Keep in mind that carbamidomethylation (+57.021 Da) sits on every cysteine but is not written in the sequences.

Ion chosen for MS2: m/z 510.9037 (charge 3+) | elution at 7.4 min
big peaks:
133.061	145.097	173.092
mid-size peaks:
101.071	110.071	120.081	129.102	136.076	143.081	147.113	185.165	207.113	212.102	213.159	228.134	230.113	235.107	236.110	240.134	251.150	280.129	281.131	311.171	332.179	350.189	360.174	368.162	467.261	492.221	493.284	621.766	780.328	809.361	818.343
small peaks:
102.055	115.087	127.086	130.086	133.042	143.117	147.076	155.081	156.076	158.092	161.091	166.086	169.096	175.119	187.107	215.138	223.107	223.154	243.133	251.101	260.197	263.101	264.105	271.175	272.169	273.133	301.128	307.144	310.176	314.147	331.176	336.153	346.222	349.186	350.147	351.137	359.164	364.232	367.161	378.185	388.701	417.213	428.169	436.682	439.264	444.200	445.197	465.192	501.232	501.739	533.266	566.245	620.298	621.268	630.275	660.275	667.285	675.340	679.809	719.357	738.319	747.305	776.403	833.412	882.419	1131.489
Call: TAVQNAQASSEHCK
Reliability: 99%
PTMs: only the fixed ones | Chemical formula: C60H99N21O24S | Monoisotopic mass: 1529.6893 Da | Precursor error: +0.0 ppm | Bond coverage: 9 of 13 | Observed mass: 1529.689 Da | Order taken from the database: T1-A2, N5-Q7, S10-E11
Interpreted peaks: [(147.113, "y1"), (307.144, "y2"), (444.200, "y3"), (660.275, "y5"), (747.305, "y6"), (818.343, "y7"), (1131.489, "y10"), (566.245, "y10²⁺"), (630.275, "y11²⁺"), (679.809, "y12²⁺"), (173.092, "b2"), (129.102, "y1-H2O"), (130.086, "y1-NH3"), (465.192, "y8-NH3²⁺"), (621.268, "y11-H2O²⁺"), (621.766, "y11-NH3²⁺"), (155.081, "b2-H2O"), (145.097, "a2"), (314.147, "internal QNA"), (101.071, "imm Q"), (102.055, "imm E"), (110.071, "imm H"), (133.042, "imm C(cam)")]

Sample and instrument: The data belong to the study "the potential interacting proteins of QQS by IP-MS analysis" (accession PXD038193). The sample is from Arabidopsis thaliana. Sample conditions: material: anthers; time: flower stage 12-15; genotype: QQS overexpression (35S:QQS-GFP); extract: anti-GFP immunoprecipitation. The digestion used trypsin. MS2 spectra: HCD, acquired on LTQ.